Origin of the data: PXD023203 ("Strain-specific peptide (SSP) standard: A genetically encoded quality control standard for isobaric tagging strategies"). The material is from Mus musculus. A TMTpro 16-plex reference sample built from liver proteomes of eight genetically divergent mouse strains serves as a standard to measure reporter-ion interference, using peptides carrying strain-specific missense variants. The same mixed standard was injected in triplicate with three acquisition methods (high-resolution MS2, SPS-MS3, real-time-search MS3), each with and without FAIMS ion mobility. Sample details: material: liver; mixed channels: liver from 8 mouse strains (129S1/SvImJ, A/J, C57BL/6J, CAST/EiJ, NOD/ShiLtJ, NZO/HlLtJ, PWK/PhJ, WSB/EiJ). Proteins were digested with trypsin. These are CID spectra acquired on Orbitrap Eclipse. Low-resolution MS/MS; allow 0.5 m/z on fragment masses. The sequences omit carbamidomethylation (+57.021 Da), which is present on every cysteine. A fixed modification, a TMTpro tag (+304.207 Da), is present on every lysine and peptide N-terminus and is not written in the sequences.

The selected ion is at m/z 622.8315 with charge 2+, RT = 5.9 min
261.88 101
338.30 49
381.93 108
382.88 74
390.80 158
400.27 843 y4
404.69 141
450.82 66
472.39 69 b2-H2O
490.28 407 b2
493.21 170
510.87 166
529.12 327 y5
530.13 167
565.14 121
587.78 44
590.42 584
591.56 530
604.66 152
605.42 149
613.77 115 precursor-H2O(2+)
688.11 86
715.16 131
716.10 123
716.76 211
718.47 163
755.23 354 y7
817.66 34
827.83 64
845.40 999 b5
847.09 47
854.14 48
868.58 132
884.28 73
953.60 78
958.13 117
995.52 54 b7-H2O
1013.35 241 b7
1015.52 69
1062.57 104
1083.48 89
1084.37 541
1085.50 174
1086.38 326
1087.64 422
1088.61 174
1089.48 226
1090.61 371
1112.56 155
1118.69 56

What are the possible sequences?
GQPEEPAGR - 98%

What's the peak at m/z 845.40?
m/z 845.40 = b5; the first 5 residues (GQPEE), charge 1+.

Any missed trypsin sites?
Zero missed sites.

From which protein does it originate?
Zinc finger CCCH domain-containing protein 11A (Zc3h11a, Q6NZF1), residues 430 to 438.

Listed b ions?
b2, b5 and b7.